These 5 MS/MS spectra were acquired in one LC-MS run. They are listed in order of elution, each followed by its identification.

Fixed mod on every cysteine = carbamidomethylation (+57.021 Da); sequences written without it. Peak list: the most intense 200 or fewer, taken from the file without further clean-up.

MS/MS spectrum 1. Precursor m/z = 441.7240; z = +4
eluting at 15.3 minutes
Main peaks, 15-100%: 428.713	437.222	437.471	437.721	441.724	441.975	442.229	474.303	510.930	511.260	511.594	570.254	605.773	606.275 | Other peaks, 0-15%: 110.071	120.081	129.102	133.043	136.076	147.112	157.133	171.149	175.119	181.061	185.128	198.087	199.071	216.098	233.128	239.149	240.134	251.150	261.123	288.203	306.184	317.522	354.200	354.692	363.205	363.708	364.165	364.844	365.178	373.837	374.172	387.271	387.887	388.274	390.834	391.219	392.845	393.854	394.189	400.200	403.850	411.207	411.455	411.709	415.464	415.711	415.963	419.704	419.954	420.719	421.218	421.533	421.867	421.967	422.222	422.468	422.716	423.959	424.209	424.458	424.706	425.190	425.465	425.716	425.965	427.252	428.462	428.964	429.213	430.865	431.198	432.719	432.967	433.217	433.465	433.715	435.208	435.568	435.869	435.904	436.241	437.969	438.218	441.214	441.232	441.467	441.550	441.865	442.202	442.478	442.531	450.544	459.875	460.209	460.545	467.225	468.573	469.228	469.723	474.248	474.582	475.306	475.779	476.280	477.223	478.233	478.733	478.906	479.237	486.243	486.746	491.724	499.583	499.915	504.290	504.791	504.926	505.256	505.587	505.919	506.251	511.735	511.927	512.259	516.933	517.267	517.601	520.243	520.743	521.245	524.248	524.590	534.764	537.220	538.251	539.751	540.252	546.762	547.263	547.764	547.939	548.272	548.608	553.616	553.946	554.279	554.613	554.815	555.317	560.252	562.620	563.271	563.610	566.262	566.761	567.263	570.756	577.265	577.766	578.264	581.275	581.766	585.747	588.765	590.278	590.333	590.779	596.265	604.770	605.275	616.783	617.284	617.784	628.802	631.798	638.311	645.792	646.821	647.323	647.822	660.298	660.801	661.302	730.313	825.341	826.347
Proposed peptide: SQQKLSHDDNHSVLR (prob. 99%)
Modifications: none | Chemical formula: C72H118N26O26
Assigned peaks: 110.071 = Imm-H, 175.119 = y1, 198.087 = b2-H2O, 199.071 = b2-NH3, 216.098 = b2, 288.203 = y2, 306.184 = y5 2+, 354.200 = y6-H2O 2+, 354.692 = y6-NH3 2+, 363.205 = y6 2+, 363.708 = y6 2+ isotope, 364.844 = y9 3+, 365.178 = y9 3+ isotope, 387.271 = y3, 388.274 = y3 isotope, 393.854 = y10 3+, 394.189 = y10 3+ isotope, 411.709 = y7-H2O 2+, 420.719 = y7 2+, 421.218 = y7 2+ isotope, 430.865 = b11 3+, 431.198 = b11 3+ isotope, 437.222 = p-H2O 4+, 437.471 = p-NH3 4+, 437.721 = p-NH3 4+ isotope, 437.969 = p-NH3 4+ 2nd isotope, 438.218 = p-NH3 4+ 3rd isotope, 441.724 = p 4+, 441.975 = p 4+ isotope, 442.229 = p 4+ 2nd isotope, 442.478 = p 4+ 3rd isotope, 459.875 = b12 3+, 460.209 = b12 3+ isotope, 460.545 = b12 3+ 2nd isotope, 469.228 = y8-H2O 2+, 469.723 = y8-NH3 2+, 474.248 = y12 3+, 474.303 = y4, 474.582 = y12 3+ isotope, 475.306 = y4 isotope, 478.233 = y8 2+, 478.733 = y8 2+ isotope, 479.237 = y8 2+ 2nd isotope, 511.735 = b9-NH3 2+, 516.933 = y13 3+, 517.267 = y13 3+ isotope, 517.601 = y13 3+ 2nd isotope, 520.243 = b9 2+, 520.743 = b9 2+ isotope, 521.245 = b9 2+ 2nd isotope, 538.251 = y9-NH3 2+, 546.762 = y9 2+, 547.263 = y9 2+ isotope, 547.764 = y9 2+ 2nd isotope, 577.265 = b10 2+, 577.766 = b10 2+ isotope, 578.264 = b10 2+ 2nd isotope, 581.275 = y10-H2O 2+, 581.766 = y10-NH3 2+, 590.278 = y10 2+, 590.779 = y10 2+ isotope, 638.311 = y11-NH3 2+, 645.792 = b11 2+, 646.821 = y11 2+, 647.323 = y11 2+ isotope, 647.822 = y11 2+ 2nd isotope

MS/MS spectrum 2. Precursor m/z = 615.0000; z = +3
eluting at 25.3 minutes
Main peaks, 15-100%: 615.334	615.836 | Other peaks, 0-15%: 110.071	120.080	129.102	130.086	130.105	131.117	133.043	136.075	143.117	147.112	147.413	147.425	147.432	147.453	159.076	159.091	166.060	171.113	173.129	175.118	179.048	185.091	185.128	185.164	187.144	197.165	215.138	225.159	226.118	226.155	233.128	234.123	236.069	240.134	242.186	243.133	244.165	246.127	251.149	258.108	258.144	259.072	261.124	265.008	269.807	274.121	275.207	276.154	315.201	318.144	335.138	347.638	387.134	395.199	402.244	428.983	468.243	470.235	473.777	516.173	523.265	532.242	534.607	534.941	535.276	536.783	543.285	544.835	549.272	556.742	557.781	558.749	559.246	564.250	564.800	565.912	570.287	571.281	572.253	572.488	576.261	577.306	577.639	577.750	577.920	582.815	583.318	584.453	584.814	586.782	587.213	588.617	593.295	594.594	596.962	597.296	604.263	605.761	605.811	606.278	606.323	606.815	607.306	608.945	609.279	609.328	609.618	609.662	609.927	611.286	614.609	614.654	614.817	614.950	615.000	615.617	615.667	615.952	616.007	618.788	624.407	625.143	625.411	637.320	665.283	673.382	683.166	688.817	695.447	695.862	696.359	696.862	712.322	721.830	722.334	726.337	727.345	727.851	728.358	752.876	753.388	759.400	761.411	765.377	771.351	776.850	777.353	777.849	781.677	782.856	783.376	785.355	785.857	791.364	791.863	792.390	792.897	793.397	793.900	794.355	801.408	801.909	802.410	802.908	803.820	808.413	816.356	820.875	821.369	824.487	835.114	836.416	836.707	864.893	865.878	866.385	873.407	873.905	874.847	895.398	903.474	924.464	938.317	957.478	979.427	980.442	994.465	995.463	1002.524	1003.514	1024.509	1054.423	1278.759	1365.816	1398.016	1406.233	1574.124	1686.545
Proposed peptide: LKPNHTKTFNICLEK (prob. 90%)
Modifications: only the fixed ones | Chemical formula: C82H135N23O23S
Assigned peaks: 110.071 = Imm-H, 120.080 = Imm-F, 129.102 = y1-H2O, 130.086 = y1-NH3, 130.105 = y1-H2O isotope, 133.043 = Imm-C(cam), 147.112 = y1, 225.159 = b2-NH3, 242.186 = b2, 258.144 = y2-H2O, 276.154 = y2, 532.242 = y4-NH3, 534.607 = y13 3+, 534.941 = y13 3+ isotope, 535.276 = y13 3+ 2nd isotope, 549.272 = y4, 577.306 = y14 3+, 577.639 = y14 3+ isotope, 582.815 = b10-NH3 2+, 583.318 = b10-NH3 2+ isotope, 609.328 = p-NH3 3+, 609.662 = p-NH3 3+ isotope, 615.000 = p 3+, 673.382 = b6-H2O, 695.862 = y11 2+, 696.359 = y11 2+ isotope, 696.862 = y11 2+ 2nd isotope, 752.876 = y12 2+, 792.897 = y13-NH3 2+, 793.397 = y13-NH3 2+ isotope, 793.900 = y13-NH3 2+ 2nd isotope, 801.408 = y13 2+, 801.909 = y13 2+ isotope, 802.410 = y13 2+ 2nd isotope, 802.908 = y13 2+ 3rd isotope, 1024.509 = y8

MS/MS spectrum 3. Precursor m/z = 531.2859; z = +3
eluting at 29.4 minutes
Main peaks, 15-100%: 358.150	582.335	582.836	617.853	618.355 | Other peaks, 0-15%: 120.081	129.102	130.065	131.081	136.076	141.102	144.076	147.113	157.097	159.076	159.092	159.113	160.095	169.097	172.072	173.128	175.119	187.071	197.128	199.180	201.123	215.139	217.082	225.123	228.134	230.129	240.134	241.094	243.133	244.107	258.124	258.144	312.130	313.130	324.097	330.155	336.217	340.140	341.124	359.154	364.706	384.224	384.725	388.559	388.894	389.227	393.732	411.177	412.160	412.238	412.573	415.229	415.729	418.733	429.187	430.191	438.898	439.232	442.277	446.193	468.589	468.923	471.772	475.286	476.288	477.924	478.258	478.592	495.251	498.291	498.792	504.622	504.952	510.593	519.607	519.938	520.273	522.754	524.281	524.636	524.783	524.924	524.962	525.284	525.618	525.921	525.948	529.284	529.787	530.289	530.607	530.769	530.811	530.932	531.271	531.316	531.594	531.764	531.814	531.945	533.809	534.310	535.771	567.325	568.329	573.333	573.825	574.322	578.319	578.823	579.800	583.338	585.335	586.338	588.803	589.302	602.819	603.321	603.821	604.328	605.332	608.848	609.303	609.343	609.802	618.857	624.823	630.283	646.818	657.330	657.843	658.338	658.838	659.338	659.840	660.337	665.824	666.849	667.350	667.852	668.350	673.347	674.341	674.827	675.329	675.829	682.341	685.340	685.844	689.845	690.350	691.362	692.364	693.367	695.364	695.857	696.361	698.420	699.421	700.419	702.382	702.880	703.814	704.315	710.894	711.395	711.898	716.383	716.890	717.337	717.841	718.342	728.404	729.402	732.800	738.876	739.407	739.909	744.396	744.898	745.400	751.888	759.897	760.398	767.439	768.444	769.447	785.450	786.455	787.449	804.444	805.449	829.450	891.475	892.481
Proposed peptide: NGWAPAPVQSPVGRR (prob. 90%)
Modifications: none | Chemical formula: C70H110N24O19
Assigned peaks: 129.102 = internal VG-CO, 141.102 = internal AP-CO, 144.076 = a2, 157.097 = internal VG, 159.092 = Imm-W, 160.095 = Imm-W isotope, 169.097 = internal AP, 172.072 = b2, 175.119 = y1, 197.128 = internal PV, 228.134 = internal VQ, 230.129 = internal WA-CO, 240.134 = internal APA, 244.107 = internal GW, 258.124 = internal WA, 330.155 = a3, 340.140 = b3-H2O, 341.124 = b3-NH3, 358.150 = b3, 359.154 = b3 isotope, 411.177 = b4-H2O, 412.160 = b4-NH3, 412.238 = y12 3+, 412.573 = y12 3+ isotope, 429.187 = b4, 430.191 = b4 isotope, 498.291 = y9 2+, 498.792 = y9 2+ isotope, 525.284 = p-H2O 3+, 525.618 = p-H2O 3+ isotope, 525.948 = p-H2O 3+ 2nd isotope, 533.809 = y10 2+, 534.310 = y10 2+ isotope, 573.333 = y11-H2O 2+, 573.825 = y11-NH3 2+, 574.322 = y11-NH3 2+ isotope, 582.335 = y11 2+, 582.836 = y11 2+ isotope, 583.338 = y11 2+ 2nd isotope, 608.848 = y12-H2O 2+, 609.343 = y12-NH3 2+, 617.853 = y12 2+, 618.355 = y12 2+ isotope, 618.857 = y12 2+ 2nd isotope, 702.382 = y13-NH3 2+, 702.880 = y13-NH3 2+ isotope, 710.894 = y13 2+, 711.395 = y13 2+ isotope, 711.898 = y13 2+ 2nd isotope, 739.407 = y14 2+, 739.909 = y14 2+ isotope
Looks chimeric with: KQLAGSLSLSETQVK (3+), giving 147.113 = y1, 475.286 = y4, 585.335 = b6, 604.328 = y5, 691.362 = y6, 698.420 = b7, 785.450 = b8, 804.444 = y7, 891.475 = y8

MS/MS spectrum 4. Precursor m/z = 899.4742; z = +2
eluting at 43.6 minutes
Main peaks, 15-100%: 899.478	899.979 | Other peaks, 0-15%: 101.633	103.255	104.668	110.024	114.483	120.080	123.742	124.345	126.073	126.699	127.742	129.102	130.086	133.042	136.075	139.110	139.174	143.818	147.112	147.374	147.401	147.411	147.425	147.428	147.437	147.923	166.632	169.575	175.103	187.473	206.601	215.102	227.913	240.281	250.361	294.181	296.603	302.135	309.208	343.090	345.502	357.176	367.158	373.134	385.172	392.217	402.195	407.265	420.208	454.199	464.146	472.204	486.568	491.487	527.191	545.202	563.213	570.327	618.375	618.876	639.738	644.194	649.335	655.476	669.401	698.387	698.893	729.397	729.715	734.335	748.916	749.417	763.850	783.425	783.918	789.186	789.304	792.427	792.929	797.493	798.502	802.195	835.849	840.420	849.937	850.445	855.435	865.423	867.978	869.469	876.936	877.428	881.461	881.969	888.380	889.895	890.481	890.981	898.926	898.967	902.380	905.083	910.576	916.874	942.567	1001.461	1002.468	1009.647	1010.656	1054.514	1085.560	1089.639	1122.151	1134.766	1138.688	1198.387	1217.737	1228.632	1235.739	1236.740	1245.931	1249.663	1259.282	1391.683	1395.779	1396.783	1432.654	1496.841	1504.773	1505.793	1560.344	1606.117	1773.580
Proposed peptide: VDSTCPEVIKVYIFK (prob. 99%)
Modifications: only the fixed ones | Chemical formula: C83H132N18O24S
Assigned peaks: 120.080 = Imm-F, 129.102 = y1-H2O, 130.086 = y1-NH3, 133.042 = Imm-C(cam), 136.075 = Imm-Y, 147.112 = y1, 215.102 = b2, 294.181 = y2, 302.135 = b3, 385.172 = b4-H2O, 407.265 = y3, 464.146 = internal DSTC, 545.202 = b5-H2O, 563.213 = b5, 570.327 = y4, 618.375 = y10 2+, 618.876 = y10 2+ isotope, 669.401 = y5, 698.387 = y11 2+, 698.893 = y11 2+ isotope, 748.916 = y12 2+, 749.417 = y12 2+ isotope, 783.425 = y13-H2O 2+, 789.304 = b7, 792.427 = y13 2+, 792.929 = y13 2+ isotope, 797.493 = y6, 798.502 = y6 isotope, 849.937 = y14 2+, 850.445 = y14 2+ isotope, 888.380 = b8, 890.481 = p-H2O 2+, 890.981 = p-H2O 2+ isotope, 899.478 = p 2+, 899.979 = p 2+ isotope, 910.576 = y7, 1001.461 = b9, 1002.468 = b9 isotope, 1009.647 = y8, 1010.656 = y8 isotope, 1138.688 = y9, 1217.737 = y10-H2O, 1228.632 = b11, 1235.739 = y10, 1236.740 = y10 isotope, 1391.683 = b12, 1395.779 = y11, 1396.783 = y11 isotope, 1496.841 = y12, 1504.773 = b13

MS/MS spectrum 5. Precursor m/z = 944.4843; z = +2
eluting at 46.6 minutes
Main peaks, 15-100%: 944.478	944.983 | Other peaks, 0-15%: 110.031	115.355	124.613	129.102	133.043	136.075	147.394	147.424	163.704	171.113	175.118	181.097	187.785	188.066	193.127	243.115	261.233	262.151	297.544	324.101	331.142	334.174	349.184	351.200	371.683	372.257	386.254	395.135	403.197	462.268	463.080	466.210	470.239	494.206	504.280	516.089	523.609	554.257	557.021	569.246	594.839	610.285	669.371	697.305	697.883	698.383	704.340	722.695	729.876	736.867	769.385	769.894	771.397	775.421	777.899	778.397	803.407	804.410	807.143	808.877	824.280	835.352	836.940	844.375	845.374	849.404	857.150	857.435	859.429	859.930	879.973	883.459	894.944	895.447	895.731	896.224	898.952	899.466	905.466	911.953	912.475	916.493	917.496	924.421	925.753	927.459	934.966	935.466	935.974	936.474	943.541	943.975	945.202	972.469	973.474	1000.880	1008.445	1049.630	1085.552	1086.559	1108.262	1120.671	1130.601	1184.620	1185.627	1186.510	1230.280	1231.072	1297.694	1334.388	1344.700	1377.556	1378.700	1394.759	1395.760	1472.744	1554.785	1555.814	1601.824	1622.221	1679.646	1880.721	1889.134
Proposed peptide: VAYCPLVLKFQFCSR (prob. 99%)
Modifications: only the fixed ones | Chemical formula: C87H134N22O21S2
Assigned peaks: 133.043 = Imm-C(cam), 136.075 = Imm-Y, 171.113 = b2, 175.118 = y1, 262.151 = y2, 324.101 = internal YC, 334.174 = b3, 395.135 = internal AYC, 466.210 = a4, 470.239 = internal CPLV, 494.206 = b4, 569.246 = y4, 697.305 = y5, 697.883 = y11 2+, 698.383 = y11 2+ isotope, 704.340 = b6, 769.385 = y12-NH3 2+, 769.894 = y12-NH3 2+ isotope, 777.899 = y12 2+, 778.397 = y12 2+ isotope, 803.407 = b7, 804.410 = b7 isotope, 844.375 = y6, 845.374 = y6 isotope, 857.435 = b14 2+, 859.429 = y13 2+, 859.930 = y13 2+ isotope, 894.944 = y14 2+, 895.447 = y14 2+ isotope, 916.493 = b8, 917.496 = b8 isotope, 935.466 = p-H2O 2+, 935.974 = p-H2O 2+ isotope, 936.474 = p-H2O 2+ 2nd isotope, 944.478 = p 2+, 944.983 = p 2+ isotope, 972.469 = y7, 973.474 = y7 isotope, 1085.552 = y8, 1086.559 = y8 isotope, 1184.620 = y9, 1185.627 = y9 isotope, 1297.694 = y10, 1394.759 = y11, 1395.760 = y11 isotope, 1554.785 = y12

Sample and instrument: Sample details: run type: standard. Fragmentation mode: HCD. Material: synthetic peptides.